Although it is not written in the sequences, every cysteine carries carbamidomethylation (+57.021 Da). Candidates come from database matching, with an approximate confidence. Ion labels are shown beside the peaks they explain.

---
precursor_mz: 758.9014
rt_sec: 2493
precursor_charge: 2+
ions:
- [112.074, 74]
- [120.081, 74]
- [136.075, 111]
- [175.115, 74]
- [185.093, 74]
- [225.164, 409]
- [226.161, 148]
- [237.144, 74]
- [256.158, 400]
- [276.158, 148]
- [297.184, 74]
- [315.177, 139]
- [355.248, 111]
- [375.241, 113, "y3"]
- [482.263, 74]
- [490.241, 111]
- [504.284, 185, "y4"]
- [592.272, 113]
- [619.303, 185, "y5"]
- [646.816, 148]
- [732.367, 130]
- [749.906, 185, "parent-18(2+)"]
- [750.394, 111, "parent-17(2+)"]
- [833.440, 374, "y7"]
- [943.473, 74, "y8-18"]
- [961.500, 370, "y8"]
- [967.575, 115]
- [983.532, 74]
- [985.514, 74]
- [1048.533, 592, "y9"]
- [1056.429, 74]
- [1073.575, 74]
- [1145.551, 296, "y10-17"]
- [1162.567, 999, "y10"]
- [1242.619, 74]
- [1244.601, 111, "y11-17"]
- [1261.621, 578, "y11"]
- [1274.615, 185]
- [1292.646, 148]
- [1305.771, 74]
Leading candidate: AAIVNSQTLDEVTR (0.99)
Mods: none
Formula: C63H109N19O24
Theoretical neutral mass: 1515.7893 Da
Precursor mass error: -0.7 ppm
Explained intensity: 55%
Bond coverage: 8 of 13
Observed mass: 1515.788 Da
Stretches of unproven order: A1-I3, T8-L9, V12-R14

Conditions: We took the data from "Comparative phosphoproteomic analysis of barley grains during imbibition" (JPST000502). Proteins were subjected to digestion with trypsin. MS used: TripleTOF 5600.